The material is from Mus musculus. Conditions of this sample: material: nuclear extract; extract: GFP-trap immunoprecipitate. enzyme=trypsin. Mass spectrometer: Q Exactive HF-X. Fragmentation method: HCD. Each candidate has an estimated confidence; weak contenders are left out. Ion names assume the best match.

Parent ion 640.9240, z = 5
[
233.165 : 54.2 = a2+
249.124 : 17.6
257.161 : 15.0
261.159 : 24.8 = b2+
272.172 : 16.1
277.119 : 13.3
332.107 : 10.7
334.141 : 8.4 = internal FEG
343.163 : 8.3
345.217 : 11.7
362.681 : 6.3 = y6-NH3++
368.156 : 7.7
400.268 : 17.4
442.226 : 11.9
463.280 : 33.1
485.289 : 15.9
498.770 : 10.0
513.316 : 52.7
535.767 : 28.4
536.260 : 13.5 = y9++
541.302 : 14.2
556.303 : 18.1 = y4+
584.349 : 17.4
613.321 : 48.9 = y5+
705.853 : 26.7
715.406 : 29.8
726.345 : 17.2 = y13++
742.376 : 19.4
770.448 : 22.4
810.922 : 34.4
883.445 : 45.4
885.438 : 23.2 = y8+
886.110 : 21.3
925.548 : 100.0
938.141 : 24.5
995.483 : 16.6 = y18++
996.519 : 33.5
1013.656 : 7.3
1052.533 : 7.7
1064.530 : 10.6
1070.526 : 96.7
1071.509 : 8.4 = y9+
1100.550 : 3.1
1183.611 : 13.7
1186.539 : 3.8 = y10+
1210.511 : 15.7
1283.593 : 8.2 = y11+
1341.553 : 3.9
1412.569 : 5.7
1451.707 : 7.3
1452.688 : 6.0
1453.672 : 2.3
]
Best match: IFEGVLESHAKPESPKPAPDWGSQGPFHR
Assignment confidence: strong
Precursor mass error: -0.1 ppm | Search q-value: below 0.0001 | Measured neutral mass: 3199.584 Da